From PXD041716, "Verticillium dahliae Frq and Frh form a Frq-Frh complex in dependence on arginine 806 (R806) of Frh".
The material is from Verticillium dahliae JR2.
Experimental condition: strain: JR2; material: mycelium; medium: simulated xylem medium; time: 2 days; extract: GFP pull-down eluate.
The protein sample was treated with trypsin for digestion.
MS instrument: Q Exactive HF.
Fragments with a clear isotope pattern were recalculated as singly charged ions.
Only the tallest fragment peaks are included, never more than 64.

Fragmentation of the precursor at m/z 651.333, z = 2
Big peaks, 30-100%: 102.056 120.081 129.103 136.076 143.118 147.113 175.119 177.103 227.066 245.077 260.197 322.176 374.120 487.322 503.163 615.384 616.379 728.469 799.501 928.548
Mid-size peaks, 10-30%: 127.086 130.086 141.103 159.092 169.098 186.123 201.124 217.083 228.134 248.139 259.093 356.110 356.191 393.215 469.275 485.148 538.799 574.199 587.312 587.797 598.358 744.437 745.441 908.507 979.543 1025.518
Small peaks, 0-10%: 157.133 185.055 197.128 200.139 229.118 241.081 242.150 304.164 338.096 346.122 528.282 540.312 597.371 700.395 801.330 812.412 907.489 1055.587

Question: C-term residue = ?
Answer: Lysine, K.

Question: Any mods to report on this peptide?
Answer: Yes, list acetylation on the N-terminus.

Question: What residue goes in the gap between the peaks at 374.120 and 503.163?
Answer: The spacing of 129.043 matches glutamate (E), whose residue mass is 129.043.

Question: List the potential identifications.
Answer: (+42.01)-SDEEAIQNILK, 99%

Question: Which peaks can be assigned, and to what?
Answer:
245.077  b2
374.120  b3
227.066  b2-H2O
799.501  y7
503.163  b4
147.113  y1
487.322  y4
615.384  y5
728.469  y6
260.197  y2
928.548  y8
129.103  y1-H2O
102.056  a1
574.199  b5
598.358  y5-NH3
356.110  b3-H2O
130.086  y1-NH3
356.191  internal IQN
217.083  a2
259.093  internal EE
485.148  b4-H2O
469.275  internal IQNI
228.134  internal NI
346.122  a3
200.139  internal NI-CO
242.150  internal IQ
241.081  internal EE-H2O

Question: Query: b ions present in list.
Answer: b2, b3, b4 and b5.

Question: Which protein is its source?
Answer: Protein kinase C-like (VDGE_09909, A0A444RS11), residues 2 to 12; the same sequence is also encoded elsewhere (other genes: 1).

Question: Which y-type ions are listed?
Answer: y1, y2, y4, y5, y6, y7 and y8.

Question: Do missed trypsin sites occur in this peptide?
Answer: No, none.